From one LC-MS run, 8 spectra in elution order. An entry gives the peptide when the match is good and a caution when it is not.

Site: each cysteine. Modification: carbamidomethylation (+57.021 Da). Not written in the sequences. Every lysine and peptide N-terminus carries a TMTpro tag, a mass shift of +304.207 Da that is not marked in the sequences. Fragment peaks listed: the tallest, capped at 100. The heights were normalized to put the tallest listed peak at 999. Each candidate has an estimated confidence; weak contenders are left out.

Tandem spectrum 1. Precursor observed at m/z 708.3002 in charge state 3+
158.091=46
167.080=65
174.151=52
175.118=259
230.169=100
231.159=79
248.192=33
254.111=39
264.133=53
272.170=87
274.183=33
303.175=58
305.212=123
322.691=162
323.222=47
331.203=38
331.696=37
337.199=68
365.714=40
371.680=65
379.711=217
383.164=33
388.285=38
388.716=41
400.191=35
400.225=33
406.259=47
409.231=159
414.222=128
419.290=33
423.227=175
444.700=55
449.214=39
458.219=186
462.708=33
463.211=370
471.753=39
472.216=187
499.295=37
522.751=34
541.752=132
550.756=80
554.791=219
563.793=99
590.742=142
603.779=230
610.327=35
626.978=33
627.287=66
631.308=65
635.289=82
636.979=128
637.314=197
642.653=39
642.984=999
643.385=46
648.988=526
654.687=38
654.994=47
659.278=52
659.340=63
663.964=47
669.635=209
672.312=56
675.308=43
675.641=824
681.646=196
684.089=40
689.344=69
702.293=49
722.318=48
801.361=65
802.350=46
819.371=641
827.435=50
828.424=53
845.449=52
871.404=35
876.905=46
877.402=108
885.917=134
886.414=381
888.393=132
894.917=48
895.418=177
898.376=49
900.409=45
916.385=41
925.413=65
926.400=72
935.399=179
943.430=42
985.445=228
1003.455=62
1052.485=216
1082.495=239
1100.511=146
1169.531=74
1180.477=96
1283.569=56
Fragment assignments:
y1-NH3: 158.091
y1: 175.118
b1 2+: 231.159
y2: 303.175
cleaved tag: 305.212
b3-H3PO4 2+: 322.691
b3 2+: 371.680
b4-H3PO4 2+: 379.711
y3-NH3: 400.191
b5-H3PO4 2+: 423.227
y8-H3PO4 2+: 444.700
b5-H2O 2+: 463.211
b6-H3PO4 2+: 471.753
b5 2+: 472.216
y10-H3PO4 2+: 541.752
y10 2+: 590.742
b8-H3PO4 2+: 603.779
y5: 635.289
parent-H3PO4 3+: 675.641
parent-H2O 3+: 702.293
y6: 722.318
y7-H2O: 801.361
y7-NH3: 802.350
y7: 819.371
b5-H3PO4: 845.449
y8-H3PO4: 888.393
b5-H2O: 925.413
b5-NH3: 926.400
b5: 943.430
y9-H3PO4: 985.445
y10-H3PO4: 1082.495
y11-H3PO4: 1169.531
y10: 1180.477
y12-H3PO4: 1283.569
Best match: RNS[+79.9663]NSPPS[+79.9663]PSSMNQR, 99%
Order not shown by the fragments: N2-S3, N4-S5, P6-S8, S11-N13

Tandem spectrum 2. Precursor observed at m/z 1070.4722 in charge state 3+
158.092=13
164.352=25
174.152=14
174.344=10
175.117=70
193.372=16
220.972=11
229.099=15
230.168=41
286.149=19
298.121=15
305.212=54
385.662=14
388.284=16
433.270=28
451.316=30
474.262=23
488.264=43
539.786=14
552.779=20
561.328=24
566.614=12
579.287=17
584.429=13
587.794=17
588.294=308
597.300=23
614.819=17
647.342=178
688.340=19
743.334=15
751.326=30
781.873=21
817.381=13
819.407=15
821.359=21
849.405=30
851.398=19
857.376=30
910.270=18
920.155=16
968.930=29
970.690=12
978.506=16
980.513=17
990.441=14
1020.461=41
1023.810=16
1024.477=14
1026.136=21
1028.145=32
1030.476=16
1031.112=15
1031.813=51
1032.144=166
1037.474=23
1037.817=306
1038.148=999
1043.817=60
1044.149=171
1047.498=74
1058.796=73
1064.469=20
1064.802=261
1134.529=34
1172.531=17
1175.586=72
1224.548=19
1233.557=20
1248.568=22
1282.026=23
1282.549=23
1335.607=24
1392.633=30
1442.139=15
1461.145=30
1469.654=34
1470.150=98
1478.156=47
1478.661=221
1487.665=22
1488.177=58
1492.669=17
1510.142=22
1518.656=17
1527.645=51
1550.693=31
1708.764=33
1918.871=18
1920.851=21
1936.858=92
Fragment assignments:
y1-NH3: 158.092
y1: 175.117
y2-NH3: 286.149
cleaved tag: 305.212
b1: 433.270
b6 2+: 488.264
b2: 561.328
b8-H3PO4 2+: 588.294
y6: 647.342
b10 2+: 751.326
b12-H2O 2+: 821.359
y8: 849.405
b13-NH3 2+: 857.376
y20 2+: 968.930
y10-NH3: 1030.476
parent-H3PO4 3+: 1037.817
parent-H3PO4 3+ iso1: 1038.148
y10: 1047.498
parent-H2O 3+: 1064.469
parent-NH3 3+: 1064.802
y11: 1134.529
b8-H3PO4: 1175.586
y12: 1248.568
b22 2+: 1282.026
y13: 1335.607
y14: 1392.633
y16: 1550.693
y18: 1708.764
y20: 1936.858
Best match: QQNSGRMS[+79.9663]PMGTASGSNSPTSDSASVQR, 98%
Order not shown by the fragments: N3-R6, M7-S8, P9-M10, G11-T12, A13-S14, P19-T20, S21-D22, S23-Q27

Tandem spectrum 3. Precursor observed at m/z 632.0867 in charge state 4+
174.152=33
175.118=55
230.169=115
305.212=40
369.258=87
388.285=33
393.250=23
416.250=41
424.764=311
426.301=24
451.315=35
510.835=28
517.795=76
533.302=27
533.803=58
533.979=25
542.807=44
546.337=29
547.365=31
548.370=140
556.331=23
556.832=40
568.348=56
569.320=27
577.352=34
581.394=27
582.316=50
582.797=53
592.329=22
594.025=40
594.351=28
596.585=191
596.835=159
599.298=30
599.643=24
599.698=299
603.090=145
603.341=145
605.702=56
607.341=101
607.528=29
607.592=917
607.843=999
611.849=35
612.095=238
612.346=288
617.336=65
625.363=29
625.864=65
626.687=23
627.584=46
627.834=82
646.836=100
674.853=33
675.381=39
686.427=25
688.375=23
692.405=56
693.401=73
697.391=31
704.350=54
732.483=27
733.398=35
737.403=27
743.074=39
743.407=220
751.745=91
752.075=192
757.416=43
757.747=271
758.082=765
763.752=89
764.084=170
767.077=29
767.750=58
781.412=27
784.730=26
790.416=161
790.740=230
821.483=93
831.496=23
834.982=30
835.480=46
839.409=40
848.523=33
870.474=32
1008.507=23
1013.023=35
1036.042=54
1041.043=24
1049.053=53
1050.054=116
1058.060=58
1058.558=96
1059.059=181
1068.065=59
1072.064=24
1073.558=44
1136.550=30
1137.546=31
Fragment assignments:
y1: 175.118
cleaved tag: 305.212
b1 2+: 369.258
y5-NH3 2+: 416.250
y5 2+: 424.764
b4-H3PO4 2+: 510.835
y7 2+: 517.795
b5-H3PO4 2+: 568.348
y8 2+: 582.316
parent-H3PO4 4+: 607.592
parent-H3PO4 4+ iso1: 607.843
b5 2+: 617.336
parent-H2O 4+: 627.584
parent-NH3 4+: 627.834
y9 2+: 646.836
b7-H3PO4 2+: 697.391
y10 2+: 704.350
b9-H3PO4 2+: 790.416
y5-NH3: 831.496
b9 2+: 839.409
y5: 848.523
Best match: KLTS[+79.9663]DEEGEPSGKR, 80% / KLT[+79.9663]SDEEGEPSGKR, 20%

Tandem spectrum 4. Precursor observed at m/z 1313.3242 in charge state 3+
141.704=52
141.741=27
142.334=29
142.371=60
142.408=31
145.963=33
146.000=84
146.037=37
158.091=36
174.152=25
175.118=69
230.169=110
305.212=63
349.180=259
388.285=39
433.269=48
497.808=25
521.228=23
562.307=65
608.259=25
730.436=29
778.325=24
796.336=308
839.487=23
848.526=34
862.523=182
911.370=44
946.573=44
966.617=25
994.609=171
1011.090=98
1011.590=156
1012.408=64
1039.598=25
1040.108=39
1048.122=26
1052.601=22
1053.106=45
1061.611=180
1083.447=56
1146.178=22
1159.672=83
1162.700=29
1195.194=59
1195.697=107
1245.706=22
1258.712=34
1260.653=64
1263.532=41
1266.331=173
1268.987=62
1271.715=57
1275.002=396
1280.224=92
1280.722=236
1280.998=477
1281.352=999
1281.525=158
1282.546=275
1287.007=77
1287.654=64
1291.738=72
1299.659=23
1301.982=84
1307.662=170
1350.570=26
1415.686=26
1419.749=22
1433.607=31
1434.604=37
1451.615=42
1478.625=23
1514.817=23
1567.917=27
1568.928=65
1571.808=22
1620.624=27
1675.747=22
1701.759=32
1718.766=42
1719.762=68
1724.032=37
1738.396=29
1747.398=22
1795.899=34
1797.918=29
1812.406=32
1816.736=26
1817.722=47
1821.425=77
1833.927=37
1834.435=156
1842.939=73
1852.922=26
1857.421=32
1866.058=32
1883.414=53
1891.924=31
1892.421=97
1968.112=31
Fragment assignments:
y1-NH3: 158.091
y1: 175.118
cleaved tag: 305.212
y3: 349.180
b1: 433.269
b3 2+: 497.808
y5: 521.228
b2: 562.307
y6: 608.259
internal EKPA: 730.436
y8-H2O: 778.325
y8: 796.336
b7 2+: 862.523
y9: 911.370
b9 2+: 946.573
a3: 966.617
b3: 994.609
b10 2+: 1011.090
b10 2+ iso1: 1011.590
y10: 1012.408
b11-H2O 2+: 1052.601
b11-NH3 2+: 1053.106
b11 2+: 1061.611
y11: 1083.447
b13 2+: 1159.672
b5: 1162.700
b14 2+: 1195.194
b14 2+ iso1: 1195.697
b15 2+: 1245.706
y13-H2O: 1263.532
b16-H3PO4 2+: 1280.224
b16-H3PO4 2+ iso1: 1280.722
b6: 1291.738
y14-H3PO4: 1350.570
b18-NH3 2+: 1419.749
y15-H3PO4: 1451.615
b21 2+: 1571.808
y16: 1620.624
y18-H3PO4: 1718.766
y18-H3PO4 iso1: 1719.762
b7: 1724.032
y18: 1816.736
Best match: QEKPAEKPAETPVATS[+79.9663]PTATDSTSGDSSR, 98%
Order not shown by the fragments: P4-A5, P8-A9, P12-V13, S16-T18, S22-T23, G25-D26

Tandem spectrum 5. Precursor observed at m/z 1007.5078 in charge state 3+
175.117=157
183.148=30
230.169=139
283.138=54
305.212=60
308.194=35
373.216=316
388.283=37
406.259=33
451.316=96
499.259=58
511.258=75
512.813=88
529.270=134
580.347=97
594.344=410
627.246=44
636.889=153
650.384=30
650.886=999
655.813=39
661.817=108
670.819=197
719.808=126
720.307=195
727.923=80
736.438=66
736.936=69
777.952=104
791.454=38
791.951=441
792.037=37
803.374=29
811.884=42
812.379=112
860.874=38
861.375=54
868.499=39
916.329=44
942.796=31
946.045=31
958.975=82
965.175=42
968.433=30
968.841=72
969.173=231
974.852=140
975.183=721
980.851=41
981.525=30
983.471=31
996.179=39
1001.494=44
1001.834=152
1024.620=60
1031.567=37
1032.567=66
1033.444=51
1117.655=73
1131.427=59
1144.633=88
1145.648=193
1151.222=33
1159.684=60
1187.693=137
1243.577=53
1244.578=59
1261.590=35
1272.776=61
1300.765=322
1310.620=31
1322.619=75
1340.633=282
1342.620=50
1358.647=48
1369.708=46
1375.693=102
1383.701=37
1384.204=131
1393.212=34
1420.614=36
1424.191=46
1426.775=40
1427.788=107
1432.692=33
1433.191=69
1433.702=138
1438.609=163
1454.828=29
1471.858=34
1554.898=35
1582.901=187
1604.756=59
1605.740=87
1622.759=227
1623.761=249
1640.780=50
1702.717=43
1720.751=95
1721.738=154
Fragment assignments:
y1: 175.117
internal PGQ: 283.138
cleaved tag: 305.212
internal PPL: 308.194
y3: 373.216
b1: 406.259
b4 2+: 512.813
y5-H3PO4: 529.270
b5 2+: 594.344
y5: 627.246
b6 2+: 650.886
y13-H3PO4 2+: 670.819
y13 2+: 719.808
y13 2+ iso1: 720.307
b8 2+: 727.923
b9 2+: 791.951
y16-H3PO4 2+: 811.884
y16 2+: 860.874
y16 2+ iso1: 861.375
y8: 916.329
parent-H3PO4 3+: 974.852
parent-H2O 3+: 1001.494
parent-NH3 3+: 1001.834
b4: 1024.620
y10-H3PO4: 1033.444
y10: 1131.427
y12-H3PO4: 1243.577
y12-H3PO4 iso1: 1244.578
a6: 1272.776
b6: 1300.765
y13-H3PO4: 1340.633
y13: 1438.609
b8: 1454.828
a9: 1554.898
b9: 1582.901
y16-H3PO4: 1622.759
y16-H3PO4 iso1: 1623.761
y16-H2O: 1702.717
y16: 1720.751
Best match: TGKEYIPGQPPLSQSSDSS[+79.9663]PTR, 85% / TGKEYIPGQPPLSQSSDS[+79.9663]SPTR, 15%
Order not shown by the fragments: G2-E4, P7-G8, P10-L12, S13-Q14, S15-D17, S18-S19, P20-T21

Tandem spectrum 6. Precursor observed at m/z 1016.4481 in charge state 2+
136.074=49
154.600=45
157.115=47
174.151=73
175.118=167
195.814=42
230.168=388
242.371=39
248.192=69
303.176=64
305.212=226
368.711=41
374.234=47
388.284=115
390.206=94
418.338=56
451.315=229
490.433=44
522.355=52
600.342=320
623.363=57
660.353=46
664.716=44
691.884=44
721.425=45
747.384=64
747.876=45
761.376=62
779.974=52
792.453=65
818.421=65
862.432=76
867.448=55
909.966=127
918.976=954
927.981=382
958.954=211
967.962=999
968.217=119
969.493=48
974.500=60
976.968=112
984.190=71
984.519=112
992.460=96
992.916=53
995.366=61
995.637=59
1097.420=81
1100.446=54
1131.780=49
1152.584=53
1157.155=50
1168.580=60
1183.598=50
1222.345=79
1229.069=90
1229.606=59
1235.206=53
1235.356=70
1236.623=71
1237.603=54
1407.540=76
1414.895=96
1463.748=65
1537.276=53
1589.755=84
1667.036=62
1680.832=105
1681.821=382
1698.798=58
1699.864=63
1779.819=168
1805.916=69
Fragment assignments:
y1: 175.118
y2: 303.176
cleaved tag: 305.212
y3: 390.206
y5: 600.342
b4-H3PO4: 721.425
b5-H3PO4: 792.453
Best match: S[+79.9663]FSLASSSNS[+79.9663]PISQR, 30% / S[+79.9663]FSLAS[+79.9663]SSNSPISQR, 20% / S[+79.9663]FSLASS[+79.9663]SNSPISQR, 15% / S[+79.9663]FSLASSS[+79.9663]NSPISQR, 10%

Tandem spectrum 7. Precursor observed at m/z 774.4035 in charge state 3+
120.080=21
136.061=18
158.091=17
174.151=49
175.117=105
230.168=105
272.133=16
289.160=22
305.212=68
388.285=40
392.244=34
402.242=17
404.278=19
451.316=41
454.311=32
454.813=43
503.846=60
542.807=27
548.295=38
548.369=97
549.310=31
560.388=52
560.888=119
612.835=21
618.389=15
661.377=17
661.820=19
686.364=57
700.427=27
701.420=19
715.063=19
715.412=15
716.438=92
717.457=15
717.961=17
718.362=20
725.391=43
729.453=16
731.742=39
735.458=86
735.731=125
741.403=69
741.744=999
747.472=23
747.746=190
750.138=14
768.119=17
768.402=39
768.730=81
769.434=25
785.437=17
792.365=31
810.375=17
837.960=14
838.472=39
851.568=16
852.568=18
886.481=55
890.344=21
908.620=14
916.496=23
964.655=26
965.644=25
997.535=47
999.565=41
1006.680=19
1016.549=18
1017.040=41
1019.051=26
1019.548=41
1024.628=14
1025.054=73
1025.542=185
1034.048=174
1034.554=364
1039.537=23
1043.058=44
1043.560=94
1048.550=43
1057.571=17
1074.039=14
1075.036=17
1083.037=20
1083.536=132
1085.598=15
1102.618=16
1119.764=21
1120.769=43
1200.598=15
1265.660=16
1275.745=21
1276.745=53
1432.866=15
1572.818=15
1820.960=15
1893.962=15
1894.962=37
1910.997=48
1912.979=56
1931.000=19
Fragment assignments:
immonium F: 120.080
y1-NH3: 158.091
y1: 175.117
y2-NH3: 272.133
y2: 289.160
cleaved tag: 305.212
b1: 392.244
y3: 402.242
b3-H3PO4: 548.295
y4: 549.310
b6-H3PO4 2+: 612.835
b6 2+: 661.820
y5: 686.364
y9 2+: 716.438
b7 2+: 718.362
parent-H3PO4 3+: 741.744
parent-H2O 3+: 768.402
parent-NH3 3+: 768.730
b9-H3PO4 2+: 769.434
y6: 785.437
b5-H3PO4: 792.365
b10-H3PO4 2+: 837.960
y11 2+: 838.472
y7: 886.481
b5: 890.344
y13-H3PO4 2+: 916.496
y8: 999.565
b12 2+: 1017.040
b13-H3PO4 2+: 1025.054
b13 2+: 1074.039
Best match: SSS[+79.9663]EDKITVHFINR, 50% / SS[+79.9663]SEDKITVHFINR, 45%

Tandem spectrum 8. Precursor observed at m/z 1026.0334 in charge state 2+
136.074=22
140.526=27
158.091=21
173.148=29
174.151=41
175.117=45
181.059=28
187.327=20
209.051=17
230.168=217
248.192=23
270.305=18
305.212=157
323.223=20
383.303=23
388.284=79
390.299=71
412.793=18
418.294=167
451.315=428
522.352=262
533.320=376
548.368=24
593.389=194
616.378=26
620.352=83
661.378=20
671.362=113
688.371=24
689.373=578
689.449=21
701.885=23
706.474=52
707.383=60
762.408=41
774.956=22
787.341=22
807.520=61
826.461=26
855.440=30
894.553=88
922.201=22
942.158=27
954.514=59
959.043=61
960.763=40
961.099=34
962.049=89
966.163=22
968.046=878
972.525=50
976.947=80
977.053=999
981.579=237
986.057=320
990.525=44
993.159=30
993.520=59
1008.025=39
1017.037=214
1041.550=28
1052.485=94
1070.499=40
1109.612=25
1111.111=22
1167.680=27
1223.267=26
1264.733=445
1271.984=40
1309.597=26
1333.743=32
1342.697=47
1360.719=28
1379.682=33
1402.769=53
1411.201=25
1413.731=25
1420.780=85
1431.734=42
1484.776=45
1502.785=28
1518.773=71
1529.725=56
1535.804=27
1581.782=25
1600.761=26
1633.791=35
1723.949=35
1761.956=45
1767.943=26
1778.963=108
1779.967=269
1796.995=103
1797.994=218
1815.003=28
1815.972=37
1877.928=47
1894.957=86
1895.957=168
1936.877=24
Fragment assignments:
cleaved tag: 305.212
a1: 390.299
b1: 418.294
y1: 451.315
y2: 522.352
b2: 533.320
y3: 593.389
b3: 620.352
b4-H3PO4: 689.373
y4-NH3: 689.449
y4: 706.474
b4: 787.341
y5: 807.520
y6: 894.553
b7-H3PO4: 972.525
parent-H3PO4 2+: 977.053
y7: 981.579
parent-H2O 2+: 1017.037
b7-H2O: 1052.485
b7: 1070.499
y9: 1167.680
y10: 1264.733
y11-H3PO4: 1333.743
b11-H3PO4: 1360.719
y11-H2O: 1413.731
y12-H3PO4: 1420.780
y11: 1431.734
b13-H3PO4: 1502.785
y12: 1518.773
b12: 1529.725
y13-H3PO4: 1535.804
b13: 1600.761
y13: 1633.791
Best match: LDSS[+79.9663]PSVSSTLAAK, 99%
Order not shown by the fragments: S6-V7

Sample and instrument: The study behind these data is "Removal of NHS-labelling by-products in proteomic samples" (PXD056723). Species in the dataset: Homo sapiens and Bos taurus. Proteins were proteolysed with trypsin. Fragmentation: HCD; instrument: Orbitrap Ascend.